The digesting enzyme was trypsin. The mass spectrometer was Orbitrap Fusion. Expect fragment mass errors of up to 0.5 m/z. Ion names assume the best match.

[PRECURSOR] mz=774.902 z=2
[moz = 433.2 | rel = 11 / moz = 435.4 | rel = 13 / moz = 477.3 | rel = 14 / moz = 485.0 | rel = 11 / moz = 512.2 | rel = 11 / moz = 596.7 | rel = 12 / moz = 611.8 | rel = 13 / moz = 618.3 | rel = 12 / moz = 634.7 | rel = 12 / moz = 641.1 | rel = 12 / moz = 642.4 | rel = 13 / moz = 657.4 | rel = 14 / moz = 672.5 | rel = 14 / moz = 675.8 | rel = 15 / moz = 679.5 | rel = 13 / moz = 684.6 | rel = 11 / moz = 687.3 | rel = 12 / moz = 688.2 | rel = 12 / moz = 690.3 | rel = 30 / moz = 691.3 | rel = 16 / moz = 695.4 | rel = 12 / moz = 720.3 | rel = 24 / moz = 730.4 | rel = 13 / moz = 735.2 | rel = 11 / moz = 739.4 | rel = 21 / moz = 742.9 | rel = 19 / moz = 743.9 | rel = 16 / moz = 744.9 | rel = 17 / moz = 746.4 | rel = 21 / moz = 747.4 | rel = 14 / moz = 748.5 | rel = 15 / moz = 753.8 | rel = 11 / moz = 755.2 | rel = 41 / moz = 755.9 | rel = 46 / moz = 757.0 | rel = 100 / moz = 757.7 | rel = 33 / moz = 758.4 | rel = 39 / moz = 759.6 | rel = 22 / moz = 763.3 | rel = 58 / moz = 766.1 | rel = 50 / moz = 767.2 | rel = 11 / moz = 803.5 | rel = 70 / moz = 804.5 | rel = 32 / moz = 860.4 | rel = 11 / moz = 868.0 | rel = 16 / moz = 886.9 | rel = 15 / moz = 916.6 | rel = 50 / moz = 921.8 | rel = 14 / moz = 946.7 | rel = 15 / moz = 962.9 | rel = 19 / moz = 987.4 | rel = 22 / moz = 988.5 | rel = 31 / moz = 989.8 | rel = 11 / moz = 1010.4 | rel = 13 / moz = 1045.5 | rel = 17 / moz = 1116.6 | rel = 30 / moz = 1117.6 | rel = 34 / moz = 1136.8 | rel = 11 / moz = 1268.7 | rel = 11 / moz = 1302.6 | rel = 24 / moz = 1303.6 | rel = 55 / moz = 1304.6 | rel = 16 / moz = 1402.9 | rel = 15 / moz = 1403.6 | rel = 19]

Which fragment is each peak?
- 433.2: b3
- 690.3: y6
- 691.3: y6 iso1
- 746.4: b6
- 766.1: p-H2O^2
- 803.5: y7
- 804.5: y7 iso1
- 916.6: y8
- 1116.6: y10
- 1302.6: y11
- 1402.9: b12

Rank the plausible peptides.
M[Oxidation]VWEAIIDDLLSK
How sure: 99%

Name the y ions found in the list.
y6, y7, y8, y10 and y11.

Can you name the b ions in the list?
b3, b6 and b12.

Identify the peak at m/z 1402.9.
The signal at m/z 1402.9 corresponds to b12, namely the first 12 residues (MVWEAIIDDLLS), charge 1+.